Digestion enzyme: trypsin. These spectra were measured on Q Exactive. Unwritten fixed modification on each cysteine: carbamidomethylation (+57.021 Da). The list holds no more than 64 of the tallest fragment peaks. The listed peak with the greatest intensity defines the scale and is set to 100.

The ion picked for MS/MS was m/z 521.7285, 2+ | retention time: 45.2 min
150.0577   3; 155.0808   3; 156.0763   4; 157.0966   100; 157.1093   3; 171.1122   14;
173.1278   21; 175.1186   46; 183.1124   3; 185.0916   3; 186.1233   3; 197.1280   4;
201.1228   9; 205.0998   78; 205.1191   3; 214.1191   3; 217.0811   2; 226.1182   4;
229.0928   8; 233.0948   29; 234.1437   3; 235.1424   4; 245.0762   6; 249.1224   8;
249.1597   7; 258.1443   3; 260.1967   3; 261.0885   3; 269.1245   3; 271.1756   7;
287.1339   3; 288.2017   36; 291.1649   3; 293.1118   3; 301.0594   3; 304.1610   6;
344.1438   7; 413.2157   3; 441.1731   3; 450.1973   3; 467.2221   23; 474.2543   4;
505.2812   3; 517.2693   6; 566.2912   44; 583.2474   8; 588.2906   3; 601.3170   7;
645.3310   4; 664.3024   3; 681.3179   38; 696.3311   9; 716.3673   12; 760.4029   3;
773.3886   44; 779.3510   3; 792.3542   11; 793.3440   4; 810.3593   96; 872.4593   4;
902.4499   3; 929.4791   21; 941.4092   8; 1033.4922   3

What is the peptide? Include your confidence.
{"TMEDVYER": 0.99}

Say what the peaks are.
{"175.1186": "y1", "304.1610": "y2", "467.2221": "y3", "566.2912": "y4", "681.3179": "y5", "810.3593": "y6", "941.4092": "y7", "233.0948": "b2", "157.1093": "y1-H2O", "287.1339": "y2-NH3", "450.1973": "y3-NH3", "792.3542": "y6-H2O", "205.0998": "a2", "217.0811": "ED-CO internal", "245.0762": "ED internal", "261.0885": "ME internal", "293.1118": "YE internal", "344.1438": "EDV internal"}

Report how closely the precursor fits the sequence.
We calculate m/z 521.7291, so the error is -1.2 ppm.

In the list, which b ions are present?
b2.

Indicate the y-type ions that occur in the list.
y1, y2, y3, y4, y5, y6 and y7.